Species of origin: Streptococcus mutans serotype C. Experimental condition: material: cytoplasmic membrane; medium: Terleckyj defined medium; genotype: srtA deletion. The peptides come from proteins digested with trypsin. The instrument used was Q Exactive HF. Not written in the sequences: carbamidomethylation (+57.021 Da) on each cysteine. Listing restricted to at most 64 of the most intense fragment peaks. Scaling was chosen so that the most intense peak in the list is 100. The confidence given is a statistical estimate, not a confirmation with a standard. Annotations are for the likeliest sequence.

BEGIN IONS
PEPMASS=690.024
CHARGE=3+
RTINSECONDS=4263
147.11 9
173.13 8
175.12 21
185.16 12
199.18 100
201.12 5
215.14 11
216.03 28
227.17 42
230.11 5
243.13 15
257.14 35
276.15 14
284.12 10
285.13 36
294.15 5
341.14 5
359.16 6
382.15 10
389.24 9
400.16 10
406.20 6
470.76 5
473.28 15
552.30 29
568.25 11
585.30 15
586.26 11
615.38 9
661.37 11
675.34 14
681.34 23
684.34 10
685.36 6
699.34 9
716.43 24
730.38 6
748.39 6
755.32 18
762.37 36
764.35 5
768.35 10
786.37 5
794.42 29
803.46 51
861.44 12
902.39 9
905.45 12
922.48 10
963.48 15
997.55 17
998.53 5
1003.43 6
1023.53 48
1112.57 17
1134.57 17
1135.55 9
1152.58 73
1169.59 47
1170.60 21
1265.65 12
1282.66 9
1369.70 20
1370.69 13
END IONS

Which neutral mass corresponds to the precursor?
The neutral mass is 2067.050 Da, from (m/z − 1.00728) × 3.

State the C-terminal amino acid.
Arginine, written R.

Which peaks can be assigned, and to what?
173.13 = int(LS-CO) | 175.12 = y1 | 201.12 = int(LS) | 215.14 = int(EI-CO) | 243.13 = int(EI) | 257.14 = a2 | 285.13 = b2 | 382.15 = b3-H2O | 400.16 = b3 | 470.76 = y8++ | 568.25 = b5-H2O | 585.30 = y11++ | 586.26 = b5 | 615.38 = y5 | 681.34 = b6-H2O | 684.34 = prec-NH3+++ | 685.36 = y13++ | 699.34 = b6 | 716.43 = y6 | 768.35 = b7-H2O | 786.37 = b7 | 803.46 = y7 | 997.55 = y9 | 1112.57 = y10 | 1152.58 = y11-NH3 | 1169.59 = y11 | 1265.65 = y12-NH3 | 1282.66 = y12 | 1369.70 = y13

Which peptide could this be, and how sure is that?
HFDSVLSLGN(deam)GHSTVEIVR 95%

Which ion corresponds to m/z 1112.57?
m/z 1112.57 corresponds to y10, i.e. the last 10 residues (NGHSTVEIVR), charge 1+.

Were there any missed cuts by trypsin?
No site was missed.

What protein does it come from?
Trk system potassium uptake protein TrkA (IGS65_000920, A0AAX1K2S7), residues 134 to 152.